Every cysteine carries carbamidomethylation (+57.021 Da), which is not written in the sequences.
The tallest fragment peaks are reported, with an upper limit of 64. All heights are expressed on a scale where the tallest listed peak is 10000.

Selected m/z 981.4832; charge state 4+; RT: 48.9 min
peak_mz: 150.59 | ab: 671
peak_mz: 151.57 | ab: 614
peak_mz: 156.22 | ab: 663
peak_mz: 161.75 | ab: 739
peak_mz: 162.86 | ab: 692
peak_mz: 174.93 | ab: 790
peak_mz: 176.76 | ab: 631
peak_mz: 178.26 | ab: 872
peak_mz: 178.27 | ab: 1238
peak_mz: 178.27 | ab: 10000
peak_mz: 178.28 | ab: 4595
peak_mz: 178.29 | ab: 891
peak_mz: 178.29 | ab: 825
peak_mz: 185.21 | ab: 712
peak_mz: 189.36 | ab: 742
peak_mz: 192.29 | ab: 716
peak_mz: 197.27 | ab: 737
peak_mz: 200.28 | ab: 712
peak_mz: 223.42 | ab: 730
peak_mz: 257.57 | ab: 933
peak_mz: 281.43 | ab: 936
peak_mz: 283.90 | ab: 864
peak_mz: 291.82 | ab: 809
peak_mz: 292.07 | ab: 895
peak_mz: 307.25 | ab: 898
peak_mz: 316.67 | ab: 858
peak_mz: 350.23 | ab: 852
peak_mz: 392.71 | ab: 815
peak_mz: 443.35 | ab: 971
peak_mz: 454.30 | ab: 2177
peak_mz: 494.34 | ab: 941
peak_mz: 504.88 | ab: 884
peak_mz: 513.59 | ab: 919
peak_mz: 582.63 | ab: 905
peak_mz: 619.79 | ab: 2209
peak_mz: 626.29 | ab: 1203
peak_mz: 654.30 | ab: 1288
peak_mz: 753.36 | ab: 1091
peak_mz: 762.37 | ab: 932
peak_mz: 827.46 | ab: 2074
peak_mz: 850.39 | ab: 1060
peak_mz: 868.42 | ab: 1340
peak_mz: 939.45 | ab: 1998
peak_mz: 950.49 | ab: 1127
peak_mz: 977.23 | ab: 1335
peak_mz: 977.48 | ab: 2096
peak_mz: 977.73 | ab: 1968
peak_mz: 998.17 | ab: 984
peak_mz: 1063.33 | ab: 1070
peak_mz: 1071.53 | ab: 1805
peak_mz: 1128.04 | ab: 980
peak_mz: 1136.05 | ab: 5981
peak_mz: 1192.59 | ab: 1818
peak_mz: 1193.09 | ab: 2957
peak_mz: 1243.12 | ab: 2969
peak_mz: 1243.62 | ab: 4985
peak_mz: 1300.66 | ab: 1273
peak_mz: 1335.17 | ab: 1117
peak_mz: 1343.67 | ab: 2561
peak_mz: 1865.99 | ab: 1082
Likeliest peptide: NPNSNVELAGGNASLTIEDEDEPFNAGIKYHATPPLK (very likely, 90%)
Chemical formula: C171H264N46O60; Calculated mass: 3921.9021 Da; Error: +0.4 ppm; Bonds covered: 9 of 36; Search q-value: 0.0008; Neutral mass: 3921.904 Da
Interpreted peaks: 1136.05 is y20^2+, 1243.62 is y22^2+ M+1, 1243.12 is y22^2+, 1193.09 is y21^2+ M+1, 454.30 is y4, 977.48 is precursor-17^4+ M+1, 827.46 is y15^2+, 939.45 is b9, 977.73 is precursor-17^4+ M+2, 1192.59 is y21^2+, 1071.53 is y19^2+, 868.42 is b8, 977.23 is precursor-17^4+, 626.29 is b6

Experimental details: Derived from Saccharomyces cerevisiae. Peptides were generated by digestion with trypsin. The instrument was Orbitrap Fusion Lumos.